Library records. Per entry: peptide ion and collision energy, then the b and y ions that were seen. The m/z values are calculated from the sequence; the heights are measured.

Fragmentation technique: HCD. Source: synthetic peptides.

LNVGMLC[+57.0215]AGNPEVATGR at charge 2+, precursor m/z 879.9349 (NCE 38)
1531.736/207[y15]  1432.667/3215[y14]  1375.646/1118[y13]  1244.605/5483[y12]  1131.521/10000[y11]
971.490/6992[y10]  900.453/6831[y9]  843.432/1519[y8]  729.389/9624[y7]  632.336/185[y6]
628.349/181[b6]  515.265/698[b5]  503.294/3882[y5]  404.225/3428[y4]  384.224/1345[b4]
333.188/1725[y3]  327.203/727[b3]  232.140/1776[y2]  228.134/9780[b2]  175.119/2207[y1]

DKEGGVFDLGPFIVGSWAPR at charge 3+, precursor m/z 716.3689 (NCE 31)
1375.689/284[b13]  1262.605/1337[b12]  1186.637/322[y11]  1129.615/543[y10]  1115.537/142[b11]
1032.562/632[y9]  1018.484/1223[b10]  961.463/469[b9]  885.494/1832[y8]  848.378/992[b8]
772.410/6465[y7]  733.352/432[b7]  688.348/278[b13^2]  673.342/10000[y6]  631.806/466[b12^2]
616.320/2009[y5]  593.822/40[y11^2]  586.283/743[b6]  565.311/565[y10^2]  558.272/435[b11^2]
529.288/1261[y4]  509.746/129[b10^2]  487.215/79[b5]  481.235/49[b9^2]  443.251/26[y8^2]
430.193/90[b4]  424.693/135[b8^2]  386.709/153[y7^2]  373.172/171[b3]  343.209/1087[y3]
308.664/55[y5^2]  272.172/1156[y2]  244.129/260[b2]  175.119/230[y1]  172.108/193[y3^2]

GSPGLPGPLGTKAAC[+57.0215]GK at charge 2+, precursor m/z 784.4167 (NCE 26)
1326.720/165[y14]  1204.668/162[b14]  1156.614/9243[y12]  1059.562/495[y11]  1002.540/588[y10]
905.487/48[y9]  792.403/510[y8]  755.906/155[y16^2]  712.390/10000[y15^2]  663.864/54[y14^2]
635.353/586[y13^2]  634.334/214[y6]  578.811/9683[y12^2]  566.293/132[b7]  530.284/163[y11^2]
509.272/177[b6]  506.239/190[y5]  501.774/234[y10^2]  435.202/140[y4]  412.219/4678[b5]
364.165/355[y3]  299.135/1262[b4]  242.114/57[b3]  204.134/244[y2]  147.113/52[y1]

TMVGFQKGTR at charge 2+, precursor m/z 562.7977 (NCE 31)
950.476/253[b9]  892.500/9097[y8]  793.432/10000[y7]  736.410/1753[y6]  589.342/1671[y5]
512.274/1484[y9^2]  461.283/1338[y4]  446.754/6724[y8^2]  397.219/2539[y7^2]  368.709/288[y6^2]
333.188/1328[y3]  332.164/578[b3]  233.095/6318[b2]  175.119/1445[y1]

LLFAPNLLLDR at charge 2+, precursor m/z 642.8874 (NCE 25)
1171.683/178[y10]  1110.656/28[b10]  1058.599/6289[y9]  995.629/43[b9]  911.531/3103[y8]
882.545/79[b8]  840.494/10000[y7]  769.461/124[b7]  743.441/303[y6]  656.377/114[b6]
629.398/228[y5]  586.345/459[y10^2]  542.334/59[b5]  529.803/1249[y9^2]  516.314/553[y4]
456.269/935[y8^2]  445.281/1904[b4]  420.751/5264[y7^2]  403.230/511[y3]  374.244/3962[b3]
372.224/11[y6^2]  290.146/291[y2]  227.175/5698[b2]  175.119/341[y1]